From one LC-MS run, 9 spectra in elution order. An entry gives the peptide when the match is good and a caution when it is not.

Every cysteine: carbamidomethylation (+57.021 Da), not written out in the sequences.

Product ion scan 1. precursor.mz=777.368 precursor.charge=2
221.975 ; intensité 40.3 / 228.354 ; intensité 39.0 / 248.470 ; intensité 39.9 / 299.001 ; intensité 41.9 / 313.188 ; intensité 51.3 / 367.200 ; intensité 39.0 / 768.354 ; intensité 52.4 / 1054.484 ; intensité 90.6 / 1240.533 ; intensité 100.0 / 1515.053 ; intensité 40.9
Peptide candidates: unknown

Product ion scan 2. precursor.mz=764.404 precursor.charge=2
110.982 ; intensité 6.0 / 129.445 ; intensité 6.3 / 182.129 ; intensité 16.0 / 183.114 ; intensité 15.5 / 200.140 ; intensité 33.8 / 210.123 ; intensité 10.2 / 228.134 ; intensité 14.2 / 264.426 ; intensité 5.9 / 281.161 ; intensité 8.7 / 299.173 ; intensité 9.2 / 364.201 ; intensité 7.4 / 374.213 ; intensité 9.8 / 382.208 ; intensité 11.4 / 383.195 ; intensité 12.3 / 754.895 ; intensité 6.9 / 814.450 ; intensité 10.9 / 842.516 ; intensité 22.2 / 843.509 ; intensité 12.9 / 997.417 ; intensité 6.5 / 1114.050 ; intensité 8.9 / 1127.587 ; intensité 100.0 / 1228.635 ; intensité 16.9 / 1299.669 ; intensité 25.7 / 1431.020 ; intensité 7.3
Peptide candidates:
  QVATPSEAQQLAQR picked at isotope +1: 0.90
Molecular formula: C63H107N21O23
Calculated monoisotopic mass: 1525.7849 Da
From protein: Secreted exoenzyme S (exoS, G3XDA1)
Labelled peaks:
- y3, 374.213
- y7, 814.450
- y10, 1127.587
- y11, 1228.635
- y12, 1299.669
- b2, 228.134
- b3, 299.173
- b2-H2O, 210.123
- b3-H2O, 281.161
- b4-H2O, 382.208
- b4-NH3, 383.195
- a2, 200.140
- precursor-H2O++, 754.895

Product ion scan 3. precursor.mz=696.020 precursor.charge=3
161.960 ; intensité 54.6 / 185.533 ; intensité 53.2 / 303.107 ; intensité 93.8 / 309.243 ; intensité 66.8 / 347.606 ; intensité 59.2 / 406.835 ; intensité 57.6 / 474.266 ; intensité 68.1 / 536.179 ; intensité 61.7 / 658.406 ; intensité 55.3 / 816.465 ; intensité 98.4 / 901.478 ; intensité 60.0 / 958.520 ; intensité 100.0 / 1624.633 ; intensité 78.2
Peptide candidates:
  QGADDAGVTVN(deam)VAAGATLAEVR: 0.35
  Q(deam)GADDAGVTVNVAAGATLAEVR: 0.15
  QGADDAGVTVNVAAGATLAEVR picked at isotope +1: 0.10
  none of these: 0.40
Labelled peaks for the first candidate:
- y4, 474.266
- y8, 816.465
- y10, 958.520

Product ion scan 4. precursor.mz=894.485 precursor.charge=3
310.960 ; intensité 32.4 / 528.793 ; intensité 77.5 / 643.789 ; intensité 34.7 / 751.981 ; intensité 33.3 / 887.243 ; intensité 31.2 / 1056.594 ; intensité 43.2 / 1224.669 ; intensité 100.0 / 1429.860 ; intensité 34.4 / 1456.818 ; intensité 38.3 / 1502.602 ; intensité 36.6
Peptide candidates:
  VTERPEVISFAGGLPAPGGFPVEVVR picked at isotope +1: 0.60
  none of these: 0.40
Labelled peaks:
- y10, 1056.594
- y10++, 528.793
- y12, 1224.669

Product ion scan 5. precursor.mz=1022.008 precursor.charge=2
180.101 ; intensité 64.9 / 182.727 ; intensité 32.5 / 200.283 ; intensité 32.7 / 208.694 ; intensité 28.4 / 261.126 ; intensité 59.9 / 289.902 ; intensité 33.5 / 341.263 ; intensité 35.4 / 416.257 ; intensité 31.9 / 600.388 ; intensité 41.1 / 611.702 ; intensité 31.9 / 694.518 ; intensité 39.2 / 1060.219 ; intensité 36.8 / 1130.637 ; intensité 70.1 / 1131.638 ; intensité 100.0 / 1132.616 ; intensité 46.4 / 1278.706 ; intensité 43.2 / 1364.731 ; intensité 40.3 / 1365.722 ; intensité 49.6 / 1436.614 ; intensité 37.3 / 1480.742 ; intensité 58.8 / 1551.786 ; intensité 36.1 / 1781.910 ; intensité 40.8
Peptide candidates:
  IM(ox)ETADSFGCSLIIAGIAR picked at isotope +2: 0.90
Molecular formula: C87H145N23O29S2
Calculated monoisotopic mass: 2040.0020 Da
Labelled peaks:
- y4, 416.257
- y6, 600.388
- y11, 1130.637
- y13, 1364.731
- b2, 261.126
- y11 isotope, 1131.638

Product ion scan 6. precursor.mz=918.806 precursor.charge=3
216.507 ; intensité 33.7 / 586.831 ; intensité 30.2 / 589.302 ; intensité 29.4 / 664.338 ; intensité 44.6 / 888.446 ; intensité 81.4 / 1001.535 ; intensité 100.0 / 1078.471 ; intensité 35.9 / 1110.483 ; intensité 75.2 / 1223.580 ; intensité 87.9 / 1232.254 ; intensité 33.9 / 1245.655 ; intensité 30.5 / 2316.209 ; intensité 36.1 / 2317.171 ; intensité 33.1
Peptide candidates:
  KAM(ox)LEDIAILTGGTVISEETGMSLEK picked at isotope +2: 0.60
  none of these: 0.40
Labelled peaks:
- y6, 664.338
- y10, 1110.483
- y11, 1223.580
- b5, 589.302
- b8, 888.446
- b9, 1001.535

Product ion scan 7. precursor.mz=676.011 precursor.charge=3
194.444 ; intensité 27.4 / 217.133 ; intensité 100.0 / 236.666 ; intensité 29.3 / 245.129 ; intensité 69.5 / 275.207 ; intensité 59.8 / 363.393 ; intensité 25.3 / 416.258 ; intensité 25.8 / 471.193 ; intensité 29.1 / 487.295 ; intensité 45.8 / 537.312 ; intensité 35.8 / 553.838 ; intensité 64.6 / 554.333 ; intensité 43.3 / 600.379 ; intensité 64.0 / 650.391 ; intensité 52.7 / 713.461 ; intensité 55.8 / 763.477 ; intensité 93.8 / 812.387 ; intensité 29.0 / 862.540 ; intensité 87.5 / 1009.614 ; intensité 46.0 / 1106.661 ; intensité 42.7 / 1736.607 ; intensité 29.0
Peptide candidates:
  IMETADSFGCSLIIAGIAR picked at isotope +1: 0.90
Molecular formula: C87H145N23O28S2
Calculated monoisotopic mass: 2024.0071 Da
Labelled peaks:
- y4, 416.258
- y5, 487.295
- y6, 600.379
- y7, 713.461
- y10++, 537.312
- b2, 245.129
- a2, 217.133

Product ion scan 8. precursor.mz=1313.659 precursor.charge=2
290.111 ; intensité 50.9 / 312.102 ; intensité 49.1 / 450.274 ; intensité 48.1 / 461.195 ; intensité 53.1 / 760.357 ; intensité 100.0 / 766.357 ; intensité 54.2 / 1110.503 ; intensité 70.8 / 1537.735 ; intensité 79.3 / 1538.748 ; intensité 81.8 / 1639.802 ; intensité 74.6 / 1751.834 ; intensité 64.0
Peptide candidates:
  AM(ox)LEDIAILTGGTVISEETGMSLEK picked at isotope +2: 0.60
  none of these: 0.40
Labelled peaks:
- y10, 1110.503
- y15, 1537.735
- b7, 760.357
- y15 isotope, 1538.748

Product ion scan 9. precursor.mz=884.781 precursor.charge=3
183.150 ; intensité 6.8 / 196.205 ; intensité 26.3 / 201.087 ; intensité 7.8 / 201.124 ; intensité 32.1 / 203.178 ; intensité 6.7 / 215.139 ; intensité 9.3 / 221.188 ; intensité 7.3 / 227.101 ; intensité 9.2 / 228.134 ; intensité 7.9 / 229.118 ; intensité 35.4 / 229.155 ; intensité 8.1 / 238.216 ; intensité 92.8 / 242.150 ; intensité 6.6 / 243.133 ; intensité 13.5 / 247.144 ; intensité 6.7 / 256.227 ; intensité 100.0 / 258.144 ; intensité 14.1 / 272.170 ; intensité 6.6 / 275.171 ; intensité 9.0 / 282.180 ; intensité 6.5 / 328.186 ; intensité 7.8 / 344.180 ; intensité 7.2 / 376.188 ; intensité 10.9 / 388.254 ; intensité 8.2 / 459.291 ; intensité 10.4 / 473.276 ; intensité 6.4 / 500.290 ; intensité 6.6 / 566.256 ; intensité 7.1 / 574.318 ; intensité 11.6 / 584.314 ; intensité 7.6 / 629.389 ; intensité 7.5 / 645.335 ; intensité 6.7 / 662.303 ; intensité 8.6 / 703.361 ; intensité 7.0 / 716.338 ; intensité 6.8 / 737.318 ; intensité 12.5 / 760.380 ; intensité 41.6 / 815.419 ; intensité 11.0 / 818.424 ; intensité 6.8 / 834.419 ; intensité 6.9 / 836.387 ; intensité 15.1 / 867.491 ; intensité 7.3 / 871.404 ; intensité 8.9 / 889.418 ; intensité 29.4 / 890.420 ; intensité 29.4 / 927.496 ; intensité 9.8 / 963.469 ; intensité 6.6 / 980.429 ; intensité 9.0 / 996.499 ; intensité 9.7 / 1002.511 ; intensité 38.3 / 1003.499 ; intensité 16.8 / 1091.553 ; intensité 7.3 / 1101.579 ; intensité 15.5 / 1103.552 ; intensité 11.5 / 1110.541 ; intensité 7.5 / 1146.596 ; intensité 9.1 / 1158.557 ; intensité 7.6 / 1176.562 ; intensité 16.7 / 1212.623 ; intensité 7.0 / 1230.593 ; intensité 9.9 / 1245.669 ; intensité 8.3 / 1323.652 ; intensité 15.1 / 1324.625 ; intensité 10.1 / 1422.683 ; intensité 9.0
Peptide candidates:
  DLVDFM(ox)VSGPVFVQVLEGEDAIQK picked at isotope +1: 0.98
Molecular formula: C119H187N27O39S
Calculated monoisotopic mass: 2650.3200 Da
From protein: Nucleoside diphosphate kinase (ndk, A0A0D6H241)
Labelled peaks:
- y2, 275.171
- y3, 388.254
- y4, 459.291
- y5, 574.318
- y6, 703.361
- y7, 760.380
- y8, 889.418
- y9, 1002.511
- y10, 1101.579
- b2, 229.118
- b3, 328.186
- b6, 737.318
- b7, 836.387
- b9, 980.429
- b11, 1176.562
- b13, 1422.683
- y2-NH3, 258.144
- y8-H2O, 871.404
- y11-NH3, 1212.623
- b11-H2O, 1158.557
- a2, 201.124
- y8 isotope, 890.420

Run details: The study covers Pseudomonas aeruginosa and Achromobacter xylosoxidans. The study examines how interaction with Achromobacter xylosoxidans reduces the virulence of Pseudomonas aeruginosa, using label-free proteomics. Proteins were run briefly into SDS-PAGE, excised as a single band, trypsin-digested, and the peptides analysed label-free by LC-MS/MS on a Q Exactive HF. For digestion, trypsin was used. Recorded on Q Exactive HF.